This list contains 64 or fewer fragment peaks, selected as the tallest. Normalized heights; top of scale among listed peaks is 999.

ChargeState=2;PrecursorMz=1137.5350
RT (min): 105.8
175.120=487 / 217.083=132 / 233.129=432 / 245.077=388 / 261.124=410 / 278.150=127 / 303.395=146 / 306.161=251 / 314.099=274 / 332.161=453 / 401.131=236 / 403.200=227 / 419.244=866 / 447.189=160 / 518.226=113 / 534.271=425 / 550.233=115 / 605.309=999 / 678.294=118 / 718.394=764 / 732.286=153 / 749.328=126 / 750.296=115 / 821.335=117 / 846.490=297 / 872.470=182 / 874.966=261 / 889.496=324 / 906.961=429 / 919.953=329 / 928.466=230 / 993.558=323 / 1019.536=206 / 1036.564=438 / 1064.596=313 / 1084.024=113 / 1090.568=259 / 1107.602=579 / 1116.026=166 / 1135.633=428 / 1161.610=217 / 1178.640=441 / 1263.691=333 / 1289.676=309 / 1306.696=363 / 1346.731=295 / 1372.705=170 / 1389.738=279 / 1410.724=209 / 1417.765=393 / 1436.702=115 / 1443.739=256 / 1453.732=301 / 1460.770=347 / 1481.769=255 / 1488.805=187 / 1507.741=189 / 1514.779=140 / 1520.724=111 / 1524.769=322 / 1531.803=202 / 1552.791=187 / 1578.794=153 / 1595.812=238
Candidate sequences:
- DESSPYAAM[Oxidation]QAAFK[Carbamyl]IADLMR, 0.90
Calculated mass: 2273.0457 Da
Matched intensity: 70%
Cleavages seen: 16 of 19
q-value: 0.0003
Protein match: Small ribosomal subunit protein uS11 (rps11, Q6LXM9)
Protein positions: 44-63
Organism: Methanococcus maripaludis
Observed mass: 2273.055 Da
Residues whose order the peaks leave open: D1-E2, P5-Y6
Matched peaks: 175.120 -> y1 | 217.083 -> a2 | 233.129 -> internal PY-CO | 245.077 -> b2 | 261.124 -> internal PY | 306.161 -> y2 | 314.099 -> b3-H2O | 332.161 -> internal PYA | 401.131 -> b4-H2O | 403.200 -> internal PYAA | 419.244 -> y3 | 534.271 -> y4 | 550.233 -> internal PYAAM[Oxidation] | 605.309 -> y5 | 678.294 -> internal PYAAM[Oxidation]Q | 718.394 -> y6 | 732.286 -> b7-H2O | 750.296 -> b7 | 821.335 -> b8 | 872.470 -> y7-NH3 | 889.496 -> y7 | 919.953 -> y16-NH3++ | 928.466 -> y16++ | 1019.536 -> y8-NH3 | 1036.564 -> y8 | 1090.568 -> y9-NH3 | 1107.602 -> y9 | 1161.610 -> y10-NH3 | 1178.640 -> y10 | 1289.676 -> y11-NH3 | 1306.696 -> y11 | 1389.738 -> y12-CH4SO | 1436.702 -> y12-NH3 | 1453.732 -> y12 | 1460.770 -> y13-CH4SO | 1507.741 -> y13-NH3 | 1524.769 -> y13 | 1531.803 -> y14-CH4SO | 1578.794 -> y14-NH3 | 1595.812 -> y14

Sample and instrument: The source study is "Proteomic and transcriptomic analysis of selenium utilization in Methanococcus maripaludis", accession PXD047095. Organism of origin: Methanococcus maripaludis. Conditions of this sample: strain: JJ (DSM 2067); genome: CP026606; material: cells; medium: McSe medium. Digested with trypsin. Instrument: Q Exactive, HCD.